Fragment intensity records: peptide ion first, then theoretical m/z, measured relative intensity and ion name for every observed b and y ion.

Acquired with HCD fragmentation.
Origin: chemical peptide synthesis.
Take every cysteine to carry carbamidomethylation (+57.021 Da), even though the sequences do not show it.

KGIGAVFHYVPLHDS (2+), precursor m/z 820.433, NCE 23
299.208 : 4 [b_3+]
358.136 : 35 [y_3+]
427.266 : 4 [b_5+]
471.220 : 4 [y_4+]
526.335 : 7 [b_6+]
536.801 : 3 [b_10++]
568.273 : 100 [y_5+]
667.341 : 11 [y_6+]
673.403 : 9 [b_7+]
710.398 : 74 [b_13++]
727.875 : 5 [y_13++]
756.386 : 24 [y_14++]
767.912 : 72 [b_14++]
810.462 : 9 [b_8+]
830.404 : 10 [y_7+]
967.463 : 6 [y_8+]
973.525 : 13 [b_9+]
1072.594 : 90 [b_10+]
1114.532 : 10 [y_9+]
1282.731 : 18 [b_12+]

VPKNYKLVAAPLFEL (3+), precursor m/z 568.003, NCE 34
132.102 : 100 [y_1+]
197.128 : 56 [b_2+]
261.145 : 12 [y_2+]
325.223 : 9 [b_3+]
408.213 : 5 [y_3+]
422.258 : 5 [b_7++]
439.266 : 5 [b_4+]
471.792 : 4 [b_8++]
507.311 : 7 [b_9++]
542.829 : 72 [b_10++]
591.356 : 59 [b_11++]
602.330 : 9 [b_5+]
618.350 : 4 [y_5+]
647.898 : 52 [b_12++]
721.432 : 9 [b_13++]
730.425 : 4 [b_6+]
760.424 : 2 [y_7+]
785.953 : 1 [b_14++]
843.509 : 11 [b_7+]
942.577 : 10 [b_8+]
1013.614 : 10 [b_9+]
1084.651 : 30 [b_10+]
1294.788 : 6 [b_12+]

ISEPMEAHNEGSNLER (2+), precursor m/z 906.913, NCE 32
175.119 : 10 [y_1+]
201.123 : 3 [b_2+]
304.162 : 2 [y_2+]
417.246 : 1 [y_3+]
427.219 : 1 [b_4+]
528.247 : 9 [y_9++]
531.289 : 2 [y_4+]
558.259 : 1 [b_5+]
563.765 : 5 [y_10++]
618.321 : 2 [y_5+]
628.287 : 6 [y_11++]
675.342 : 15 [y_6+]
687.302 : 1 [b_6+]
693.807 : 6 [y_12++]
742.333 : 100 [y_13++]
758.339 : 2 [b_7+]
804.385 : 10 [y_7+]
806.855 : 6 [y_14++]
850.371 : 13 [y_15++]
895.398 : 4 [b_8+]
918.428 : 29 [y_8+]
1009.441 : 2 [b_9+]
1055.486 : 33 [y_9+]
1126.524 : 24 [y_10+]
1138.483 : 2 [b_10+]
1255.566 : 12 [y_11+]
1386.607 : 5 [y_12+]
1483.659 : 17 [y_13+]

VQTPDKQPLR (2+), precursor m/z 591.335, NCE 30
175.119 : 13 [y_1+]
228.134 : 65 [b_2+]
321.208 : 2 [y_5++]
329.182 : 24 [b_3+]
385.256 : 17 [y_3+]
427.248 : 24 [y_7++]
477.772 : 50 [y_8++]
513.314 : 6 [y_4+]
541.801 : 10 [y_9++]
641.409 : 26 [y_5+]
756.436 : 7 [y_6+]
797.415 : 2 [b_7+]
853.489 : 100 [y_7+]
954.537 : 60 [y_8+]
1007.552 : 1 [b_9+]
1082.595 : 2 [y_9+]

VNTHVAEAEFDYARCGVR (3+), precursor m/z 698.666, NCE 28
175.119 : 7 [y_1+]
214.119 : 10 [b_2+]
315.166 : 3 [b_3+]
441.224 : 26 [y_7++]
452.225 : 15 [b_4+]
491.239 : 2 [y_4+]
551.294 : 17 [b_5+]
572.272 : 9 [y_9++]
607.278 : 4 [b_11++]
622.331 : 4 [b_6+]
636.793 : 4 [y_10++]
672.312 : 18 [y_11++]
736.833 : 15 [y_12++]
751.373 : 2 [b_7+]
772.352 : 100 [y_13++]
802.379 : 2 [b_14++]
821.886 : 71 [y_14++]
881.441 : 2 [y_7+]
890.415 : 26 [y_15++]
940.939 : 22 [y_16++]
951.453 : 3 [b_9+]
997.961 : 4 [y_17++]
1213.548 : 4 [b_11+]

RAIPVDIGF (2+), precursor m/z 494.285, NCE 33
166.086 : 30 [y_1+]
223.108 : 21 [y_2+]
341.230 : 10 [b_3+]
537.351 : 5 [b_5+]
652.378 : 100 [b_6+]
765.462 : 11 [b_7+]
822.483 : 16 [b_8+]

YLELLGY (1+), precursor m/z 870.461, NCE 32
182.081 : 4 [y_1+]
239.103 : 7 [y_2+]
277.155 : 74 [b_2+]
352.187 : 6 [y_3+]
406.197 : 100 [b_3+]
465.271 : 2 [y_4+]
519.281 : 32 [b_4+]
632.365 : 2 [b_5+]

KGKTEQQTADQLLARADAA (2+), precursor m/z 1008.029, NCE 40
161.092 : 4 [y_2+]
186.124 : 79 [b_2+]
314.219 : 63 [b_3+]
347.156 : 2 [y_4+]
415.266 : 5 [b_4+]
503.257 : 26 [y_5+]
544.309 : 12 [b_5+]
574.294 : 39 [y_6+]
672.367 : 16 [b_6+]
687.378 : 32 [y_7+]
800.462 : 25 [y_8+]
901.474 : 4 [b_8+]
927.987 : 2 [b_17++]
928.521 : 100 [y_9+]
972.511 : 5 [b_9+]
1043.548 : 23 [y_10+]
1087.538 : 7 [b_10+]
1114.585 : 30 [y_11+]
1215.633 : 40 [y_12+]
1343.691 : 12 [y_13+]
1471.750 : 4 [y_14+]